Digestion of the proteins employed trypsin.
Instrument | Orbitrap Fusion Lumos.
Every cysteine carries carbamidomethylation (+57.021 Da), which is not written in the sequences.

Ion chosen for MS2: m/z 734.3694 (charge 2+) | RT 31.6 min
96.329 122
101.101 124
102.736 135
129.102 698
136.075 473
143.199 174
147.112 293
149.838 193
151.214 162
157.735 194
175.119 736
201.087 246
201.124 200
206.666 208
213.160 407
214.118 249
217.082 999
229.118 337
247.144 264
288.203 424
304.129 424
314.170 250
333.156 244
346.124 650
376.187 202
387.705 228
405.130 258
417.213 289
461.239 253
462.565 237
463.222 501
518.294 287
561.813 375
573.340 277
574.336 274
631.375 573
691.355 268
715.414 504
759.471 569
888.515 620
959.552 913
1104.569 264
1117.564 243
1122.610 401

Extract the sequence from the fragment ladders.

The precursor appears at m/z 734.3694 with charge 2+; its neutral mass is 1466.724 Da.

The y-ion series, read from the C-terminus, with a start of 19.018 (water plus a proton):
y1 175.119: +156.101 = R
y2 288.203: +113.084 = L/I
y4 518.294: +230.091 = a gap (could be E + T, or M + V, in either order)
y5 631.375: +113.081 = L/I
y6 759.471: +128.096 = K
y7 888.515: +129.044 = E
y8 959.552: +71.037 = A
y9 1122.610: +163.058 = Y
Last y ion to MH+: 345.12 = a stretch that the mass alone does not identify

We read the b series from the N-terminus, starting from a proton (1.007):
b2 217.082: +216.075 = a gap (could be D + T, or E + S, in either order)
b3 346.124: +129.042 = E

Together the steps give (216.075 Da)EYAEKL(230.091 Da)LR, with each open stretch written as its mass. Leu and Ile weigh the same, so both are written L.

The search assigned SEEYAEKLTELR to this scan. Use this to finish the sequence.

SE weighs 216.075, for the gap of 216.075.
TE weighs 230.090, for the gap of 230.091.
Whole peptide: calculated 1466.725 Da, measured 1466.724.

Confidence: 0.99
Assigned peaks: imm Y 136.075 | y1 175.119 | AE internal 201.087 | b2 217.082 | y2 288.203 | b3 346.124 | y4 518.294 | y9(2+) 561.813 | y5 631.375 | y6 759.471 | y7 888.515 | y8 959.552 | y9 1122.610